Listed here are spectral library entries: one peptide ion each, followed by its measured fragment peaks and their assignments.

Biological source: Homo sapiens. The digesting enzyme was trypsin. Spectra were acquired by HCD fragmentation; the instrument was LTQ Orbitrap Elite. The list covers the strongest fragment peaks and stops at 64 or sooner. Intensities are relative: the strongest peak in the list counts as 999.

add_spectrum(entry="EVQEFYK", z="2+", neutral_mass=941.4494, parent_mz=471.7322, ions={120.081: (245, "immonium F"), 129.066: 30, 129.102: (211, "y1-H2O"), 130.086: (177, "y1-NH3"), 136.075: (318, "immonium Y"), 138.091: 42, 147.113: (375, "y1"), 155.118: 30, 156.102: 45, 167.081: 70, 175.118: 17, 183.113: 999, 195.077: 16, 201.123: (496, "a2"), 211.108: (157, "b2-H2O"), 212.106: 17, 213.087: 31, 228.134: (41, "internal VQ"), 229.117: (32, "b2"), 230.114: (22, "internal QE-CO"), 240.097: (51, "internal QE-H2O"), 241.082: 94, 249.123: (36, "internal EF-CO"), 258.109: (158, "internal QE"), 277.118: (46, "internal EF"), 283.144: (88, "internal FY-CO"), 292.165: (48, "y2-H2O"), 293.151: (11, "y2-NH3"), 310.129: 13, 310.176: (408, "y2"), 311.136: (12, "internal FY"), 322.157: 16, 339.166: (163, "b3-H2O"), 339.663: 14, 342.143: 20, 348.671: (94, "y5-H2O 2+"), 357.177: (20, "b3"), 360.154: 17, 370.140: 11, 386.679: 16, 387.165: (54, "internal QEF-H2O"), 388.150: 59, 405.177: (95, "internal QEF"), 422.197: 30, 427.713: 20, 451.182: 16, 457.244: (264, "y3"), 457.714: 27, 468.209: (56, "b4-H2O"), 522.232: 18, 523.220: 13, 550.230: 31, 553.273: 14, 568.276: (119, "y4-H2O"), 586.287: (246, "y4"), 678.329: 27, 679.311: 71, 696.335: (129, "y5-H2O"), 697.319: (462, "y5-NH3"), 710.325: 11, 714.344: (228, "y5"), 813.415: (22, "y6"), 854.415: 17, 914.427: 14})
Certainty: near certain

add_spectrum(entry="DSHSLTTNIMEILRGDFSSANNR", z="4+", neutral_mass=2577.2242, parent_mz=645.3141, ions={120.081: (102, "immonium F"), 180.703: 59, 362.668: (85, "b7-H2O 2+"), 404.203: 70, 474.247: (92, "y4"), 522.229: (90, "b5-H2O"), 540.239: (153, "b5"), 561.273: (87, "y5"), 618.804: (182, "y11 2+"), 641.282: (150, "b6"), 648.289: 85, 675.348: (281, "y12 2+"), 706.311: 105, 724.317: (78, "b7-H2O"), 730.868: (111, "y13-H2O 2+"), 731.358: (198, "y13-NH3 2+"), 739.871: (647, "y13 2+"), 787.361: 77, 795.361: (78, "y7"), 796.377: (103, "y14-H2O 2+"), 805.390: (999, "y14 2+"), 838.369: (111, "b8-H2O"), 856.373: (245, "b8"), 861.933: (117, "y15 2+"), 918.940: (74, "y16 2+"), 969.468: (154, "b9"), 2418.359: 67})
Certainty: near certain

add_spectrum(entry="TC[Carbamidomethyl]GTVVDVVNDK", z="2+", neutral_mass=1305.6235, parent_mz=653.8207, ions={129.102: (999, "y1-H2O"), 130.086: (322, "y1-NH3"), 133.043: (168, "immonium C(cam)"), 136.076: 91, 145.097: 148, 147.113: (429, "y1"), 171.076: 116, 175.119: 123, 201.123: (75, "internal TV"), 218.059: (99, "internal C[Carbamidomethyl]G"), 218.150: 77, 226.119: 184, 227.048: 268, 228.098: 247, 230.077: (105, "internal ND"), 234.090: (313, "a2"), 240.139: 142, 244.130: (109, "y2-H2O"), 253.072: 88, 258.144: (163, "internal GTV"), 262.086: (570, "b2"), 262.139: (129, "y2"), 272.172: 662, 276.154: 109, 281.069: 163, 286.140: 81, 298.097: 270, 301.095: (109, "b3-H2O"), 314.172: (168, "internal VVD"), 319.106: (261, "b3"), 359.156: (110, "y3-NH3"), 376.183: (397, "y3"), 394.716: (77, "y7 2+"), 400.164: 87, 402.144: (214, "b4-H2O"), 413.240: (99, "internal VVDV"), 420.153: (134, "b4"), 454.229: 75, 470.139: 75, 472.236: 107, 475.250: (441, "y4"), 486.290: 159, 501.213: (102, "b5-H2O"), 553.294: 125, 571.306: 119, 574.320: (330, "y5"), 583.226: 167, 594.285: (108, "y11-H2O 2+"), 600.282: (75, "b6-H2O"), 688.359: 104, 689.346: (501, "y6"), 788.419: (808, "y7"), 806.317: 82, 814.817: 93, 831.893: 93, 887.483: (423, "y8"), 917.376: 83, 932.438: 127, 933.447: 353, 988.537: (238, "y9"), 1027.535: (131, "y10-H2O"), 1045.552: (880, "y10"), 1134.520: 96, 1331.557: 76})
Certainty: near certain